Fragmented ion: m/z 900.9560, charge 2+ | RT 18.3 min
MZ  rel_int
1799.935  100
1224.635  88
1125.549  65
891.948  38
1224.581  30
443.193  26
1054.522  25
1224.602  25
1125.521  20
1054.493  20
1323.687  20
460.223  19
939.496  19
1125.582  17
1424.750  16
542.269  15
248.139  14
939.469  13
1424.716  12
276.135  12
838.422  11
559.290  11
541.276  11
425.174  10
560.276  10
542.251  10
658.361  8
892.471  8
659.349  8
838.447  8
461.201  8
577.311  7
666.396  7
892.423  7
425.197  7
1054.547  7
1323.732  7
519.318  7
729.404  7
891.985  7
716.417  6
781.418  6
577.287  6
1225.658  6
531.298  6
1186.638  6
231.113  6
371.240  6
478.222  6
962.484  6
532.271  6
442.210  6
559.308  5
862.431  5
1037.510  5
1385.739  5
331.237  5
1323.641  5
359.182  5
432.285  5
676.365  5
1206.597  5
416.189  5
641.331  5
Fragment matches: 331.237 y3 +LAK; 432.285 y4 +T; 519.318 y5 +S; 781.418 y7 +DF; 838.422 y8 +G; 939.469 y9 +T; 1054.493 y10 +D; 1125.549 y11 +A; 1224.602 y12 +V; 1323.687 y13 +V; 1424.716 y14 +T; 276.135 b2 +QF; 478.222 b4 +TT; 577.287 b5 +V; 676.365 b6 +V; 862.431 b8 +AD; 1206.597 y12-H2O; 460.223 b4-H2O; 461.201 b4-NH3; 559.290 b5-H2O; 560.276 b5-NH3; 658.361 b6-H2O; 659.349 b6-NH3; 729.404 b7-H2O; 248.139 a2; 891.948 parent-H2O++
Ranked matches:
#1 QFTTVVADTGDFSTLAK, confident, 99%
Mods: none | Elemental formula: C80H125N19O28 | Share of listed intensity explained: 39% | Bonds covered: 12 of 16 | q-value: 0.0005 | Measured neutral mass: 1799.897 Da | Order not fixed by the main ion series: Q1-F2, D11-F12, L15-K17

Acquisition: Protein digestion was performed with trypsin. Instrument = Q Exactive HF.